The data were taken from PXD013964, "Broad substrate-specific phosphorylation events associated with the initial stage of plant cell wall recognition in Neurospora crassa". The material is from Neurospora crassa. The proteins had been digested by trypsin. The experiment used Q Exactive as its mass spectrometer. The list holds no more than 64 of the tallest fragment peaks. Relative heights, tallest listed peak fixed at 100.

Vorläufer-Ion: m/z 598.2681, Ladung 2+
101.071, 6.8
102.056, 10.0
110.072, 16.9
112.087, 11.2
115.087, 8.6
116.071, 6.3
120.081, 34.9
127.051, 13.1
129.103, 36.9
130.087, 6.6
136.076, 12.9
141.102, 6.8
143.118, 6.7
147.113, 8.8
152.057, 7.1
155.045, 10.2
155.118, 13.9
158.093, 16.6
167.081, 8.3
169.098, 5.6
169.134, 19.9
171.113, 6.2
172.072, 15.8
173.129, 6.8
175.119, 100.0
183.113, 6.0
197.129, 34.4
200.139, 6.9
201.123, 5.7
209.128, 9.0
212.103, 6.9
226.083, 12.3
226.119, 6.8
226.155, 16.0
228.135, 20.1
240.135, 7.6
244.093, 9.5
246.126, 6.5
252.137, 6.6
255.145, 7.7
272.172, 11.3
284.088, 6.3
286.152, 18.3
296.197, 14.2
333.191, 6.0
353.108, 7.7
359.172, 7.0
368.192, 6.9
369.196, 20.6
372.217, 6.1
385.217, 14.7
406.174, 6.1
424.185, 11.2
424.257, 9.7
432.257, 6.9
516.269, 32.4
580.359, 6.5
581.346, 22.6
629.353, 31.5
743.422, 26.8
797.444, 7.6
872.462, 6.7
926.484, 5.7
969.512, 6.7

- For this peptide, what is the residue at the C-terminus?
  Arginine, written R.

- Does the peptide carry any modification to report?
  Yes, it carries phosphorylation on S4.

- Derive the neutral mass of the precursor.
  It comes to 1194.522 Da, via (m/z − 1.00728) × 2.

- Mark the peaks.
  102.056 (immonium E), 110.072 (immonium H), 112.087 (immonium R-NH3), 120.081 (immonium F), 155.045 (b2-NH3), 158.093 (y1-NH3), 172.072 (b2), 175.119 (y1), 284.088 (b3-NH3), 369.196 (y3), 516.269 (y4), 629.353 (y5), 797.444 (y7-H3PO4), 926.484 (y8-H3PO4)

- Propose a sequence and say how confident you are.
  {"GNES(ph)VLFGHR": 0.99}